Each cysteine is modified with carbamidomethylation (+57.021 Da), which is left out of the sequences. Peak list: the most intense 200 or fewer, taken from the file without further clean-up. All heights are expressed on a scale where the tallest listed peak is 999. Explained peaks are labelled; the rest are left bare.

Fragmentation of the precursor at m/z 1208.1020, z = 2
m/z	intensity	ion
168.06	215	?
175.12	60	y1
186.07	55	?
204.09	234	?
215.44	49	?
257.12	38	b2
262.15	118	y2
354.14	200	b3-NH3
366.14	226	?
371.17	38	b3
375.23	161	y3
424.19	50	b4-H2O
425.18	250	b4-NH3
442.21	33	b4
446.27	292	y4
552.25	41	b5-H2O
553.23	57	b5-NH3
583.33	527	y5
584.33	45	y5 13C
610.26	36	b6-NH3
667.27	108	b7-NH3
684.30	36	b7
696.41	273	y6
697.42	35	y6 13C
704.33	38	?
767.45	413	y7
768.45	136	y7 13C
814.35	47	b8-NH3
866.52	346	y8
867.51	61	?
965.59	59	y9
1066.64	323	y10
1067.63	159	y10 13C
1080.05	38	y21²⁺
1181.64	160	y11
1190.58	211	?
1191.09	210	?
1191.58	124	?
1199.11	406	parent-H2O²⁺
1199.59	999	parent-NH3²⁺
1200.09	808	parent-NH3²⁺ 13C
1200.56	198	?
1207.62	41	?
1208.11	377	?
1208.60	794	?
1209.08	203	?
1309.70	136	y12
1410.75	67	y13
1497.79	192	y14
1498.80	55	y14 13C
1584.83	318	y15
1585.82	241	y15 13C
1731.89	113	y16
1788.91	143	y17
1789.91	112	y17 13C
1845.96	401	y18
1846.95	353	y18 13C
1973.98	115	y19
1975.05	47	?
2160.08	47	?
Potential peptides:
1) QQNAQGGFSSTQDTVVALHALSR: 99%
Formula: C101H163N33O36
Share of listed intensity explained: 73%
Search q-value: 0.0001
Precursor neutral mass: 2414.189 Da

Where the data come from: Sample species: Homo sapiens. Conditions of this sample: material: depleted plasma; treatment: adalimumab; clinical group: axial spondyloarthritis, responder. Proteolysis: trypsin. Instrument: Q Exactive HF.